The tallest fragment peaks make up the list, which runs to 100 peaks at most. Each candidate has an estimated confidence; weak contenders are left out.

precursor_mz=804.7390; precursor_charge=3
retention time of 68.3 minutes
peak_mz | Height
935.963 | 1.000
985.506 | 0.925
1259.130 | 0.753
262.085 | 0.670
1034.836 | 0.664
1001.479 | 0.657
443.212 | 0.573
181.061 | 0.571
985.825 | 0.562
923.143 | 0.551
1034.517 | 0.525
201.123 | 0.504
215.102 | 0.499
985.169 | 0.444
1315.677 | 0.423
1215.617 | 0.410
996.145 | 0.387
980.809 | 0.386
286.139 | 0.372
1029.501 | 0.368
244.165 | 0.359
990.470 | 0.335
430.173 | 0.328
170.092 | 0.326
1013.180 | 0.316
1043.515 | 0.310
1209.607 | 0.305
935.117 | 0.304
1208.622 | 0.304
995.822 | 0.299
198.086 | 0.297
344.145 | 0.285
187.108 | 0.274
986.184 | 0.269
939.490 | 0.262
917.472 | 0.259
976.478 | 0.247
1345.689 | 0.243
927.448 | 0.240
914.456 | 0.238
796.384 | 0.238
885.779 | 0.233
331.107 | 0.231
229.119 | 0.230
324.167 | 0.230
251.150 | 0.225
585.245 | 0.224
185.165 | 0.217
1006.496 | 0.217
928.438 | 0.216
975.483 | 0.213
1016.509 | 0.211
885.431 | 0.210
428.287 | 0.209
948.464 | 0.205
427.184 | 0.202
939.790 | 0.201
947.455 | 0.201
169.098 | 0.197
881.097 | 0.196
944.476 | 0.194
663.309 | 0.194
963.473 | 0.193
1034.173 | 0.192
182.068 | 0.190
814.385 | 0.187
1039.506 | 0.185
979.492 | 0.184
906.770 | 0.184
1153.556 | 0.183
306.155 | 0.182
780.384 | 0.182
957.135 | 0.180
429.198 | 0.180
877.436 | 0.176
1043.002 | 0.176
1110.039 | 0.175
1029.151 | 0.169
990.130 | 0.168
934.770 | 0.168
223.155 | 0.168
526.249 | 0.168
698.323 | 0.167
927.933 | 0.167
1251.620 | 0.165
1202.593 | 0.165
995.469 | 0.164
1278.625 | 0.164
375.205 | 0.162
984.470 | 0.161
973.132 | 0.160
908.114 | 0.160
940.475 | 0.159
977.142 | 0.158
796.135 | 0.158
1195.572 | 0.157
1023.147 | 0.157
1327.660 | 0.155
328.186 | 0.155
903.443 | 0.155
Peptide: VDIDVPDVDVHGPDWHLKMPK
Probability correct: 0.90
Mods: none
Calculated mass: 2411.1944 Da
Precursor error: +0.3 ppm
Cleavages seen: 9 of 20
Protein: AHNAK nucleoprotein (Ahnak, E9Q616)
Measured neutral mass: 2411.195 Da
Order not fixed by the main ion series: V1-D2, P6-V8, D9-V10, G12-K18, P20-K21
Ion assignments: 244.165 [y2 +PK]; 375.205 [y3 +M]; 1208.622 [y10]; 1345.689 [y11 +H]; 780.384 [y13²⁺ +DV]; 935.963 [y16²⁺ +PDV]; 985.506 [y17²⁺ +V]; 1043.002 [y18²⁺ +D]; 215.102 [b2 +VD]; 328.186 [b3 +I]; 443.212 [b4 +D]; 1327.660 [y11-H2O]; 927.448 [y16-NH3²⁺]; 187.108 [a2]; 344.145 [internal DID]; 427.184 [internal DVPD]; 429.198 [internal DVDV]; 526.249 [internal PDVDV]; 663.309 [internal PDVDVH]

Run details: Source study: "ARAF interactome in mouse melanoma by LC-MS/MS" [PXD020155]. Sample species: Mus musculus. Sample conditions: strain: NRAS-mutated mouse melanoma cells; material: cultured melanoma cells; medium: HAM F-12 with 10% fetal bovine serum; extract: anti-ARAF immunoprecipitation, on-bead tryptic digest. The proteins were cleaved with trypsin. Recorded with HCD fragmentation (instrument: Q Exactive HF-X).